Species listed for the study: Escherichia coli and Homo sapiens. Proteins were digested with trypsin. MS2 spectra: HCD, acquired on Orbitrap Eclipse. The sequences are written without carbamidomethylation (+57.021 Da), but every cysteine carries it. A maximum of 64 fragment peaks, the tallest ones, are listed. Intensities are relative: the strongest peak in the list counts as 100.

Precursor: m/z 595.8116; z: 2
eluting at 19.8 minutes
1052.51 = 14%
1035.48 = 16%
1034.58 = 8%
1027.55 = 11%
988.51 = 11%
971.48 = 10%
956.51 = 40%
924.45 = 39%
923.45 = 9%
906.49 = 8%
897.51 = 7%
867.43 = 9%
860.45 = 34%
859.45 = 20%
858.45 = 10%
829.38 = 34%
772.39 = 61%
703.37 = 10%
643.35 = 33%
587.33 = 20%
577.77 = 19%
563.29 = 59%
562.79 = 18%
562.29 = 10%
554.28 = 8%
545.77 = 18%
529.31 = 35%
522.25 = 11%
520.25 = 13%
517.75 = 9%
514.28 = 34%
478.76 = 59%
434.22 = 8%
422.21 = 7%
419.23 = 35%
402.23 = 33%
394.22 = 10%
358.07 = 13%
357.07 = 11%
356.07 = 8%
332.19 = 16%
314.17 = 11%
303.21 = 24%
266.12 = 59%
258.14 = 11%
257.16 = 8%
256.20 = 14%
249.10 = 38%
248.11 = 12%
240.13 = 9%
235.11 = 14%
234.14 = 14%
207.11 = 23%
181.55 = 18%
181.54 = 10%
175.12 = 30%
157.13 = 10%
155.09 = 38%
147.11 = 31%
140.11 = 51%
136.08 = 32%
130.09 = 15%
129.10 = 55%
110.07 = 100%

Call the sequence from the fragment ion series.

From precursor m/z 595.8116 and charge 2+, the neutral mass comes to 1189.609 Da.

y-ion series, C-terminus onward, starting at 19.018 (water plus a proton):
y1 175.12: +156.10 = R
y2 303.21: +128.09 = K
y4 529.31: +226.10 = a gap that may be E + P (this step gives no order)
y5 643.35: +114.04 = N
y6 772.39: +129.04 = E
y ion 956.51: +184.12 = a gap that may be A + L/I (this step gives no order)
y ion 1027.55: +71.04 = A
MH+ - last y ion: 163.07 = Y

b series | from N-terminus | start H+ (1.007):
b2 235.11: +234.10 = a gap that may be A + Y, or F + S, or H + P (this step gives no order)
b ion 419.23: +184.12 = a gap that may be A + L/I (this step gives no order)

Result: YA[gap 184.12]EN[gap 226.10]KR, incomplete where a mass is shown.

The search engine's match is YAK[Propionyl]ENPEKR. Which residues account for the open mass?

- K[Propionyl]: calculated 184.121, observed 184.12
- PE: calculated 226.095, observed 226.10
Peptide mass: 1189.609 Da (calculated).

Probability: 90%
What each peak is: y1 (175.12), y2 (303.21), y4 (529.31), y5 (643.35), y6 (772.39), y7 (956.51), y7^2 (478.76), y8 (1027.55), y8^2 (514.28), b2 (235.11), b3 (419.23), b4-NH3^2 (266.12), a2 (207.11), Imm-Y (136.08)